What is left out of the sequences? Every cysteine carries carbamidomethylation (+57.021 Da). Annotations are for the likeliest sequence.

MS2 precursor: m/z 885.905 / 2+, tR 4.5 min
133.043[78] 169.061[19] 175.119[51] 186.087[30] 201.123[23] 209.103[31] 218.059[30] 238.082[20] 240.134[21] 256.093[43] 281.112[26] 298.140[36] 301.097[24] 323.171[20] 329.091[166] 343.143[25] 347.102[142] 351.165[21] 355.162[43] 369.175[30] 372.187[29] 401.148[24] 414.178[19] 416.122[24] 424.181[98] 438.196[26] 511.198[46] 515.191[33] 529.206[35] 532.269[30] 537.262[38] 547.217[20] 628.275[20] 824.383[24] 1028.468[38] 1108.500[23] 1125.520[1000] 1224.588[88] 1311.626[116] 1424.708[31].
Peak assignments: 133.043: immonium C(cam), 169.061: b2-H2O+, 175.119: y1+, 201.123: internal LS, 218.059: internal GC, 329.091: b3-H2O+, 347.102: b3+, 529.206: b5-H2O+, 532.269: y4+, 547.217: b5+, 628.275: b6-H2O+, 824.383: y6+, 1028.468: y8+, 1108.500: y9-NH3+, 1125.520: y9+, 1224.588: y10+, 1311.626: y11+, 1424.708: y12+
Top hit: EGCLSVPGFYEEVER (confidence 0.99)
Modifications: only the fixed ones
Chemical formula: C77H115N19O27S
Theoretical neutral mass: 1769.7931 Da
Matched intensity: 73%
Bond coverage: 8 of 14
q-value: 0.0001
From protein: Peptide deformylase (def, P56419)
Residues: 94-108
Neutral mass: 1769.795 Da

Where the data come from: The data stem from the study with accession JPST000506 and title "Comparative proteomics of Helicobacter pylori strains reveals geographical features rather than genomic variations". Conditions of this sample: organism: Helicobacter pylori. Protease used: trypsin.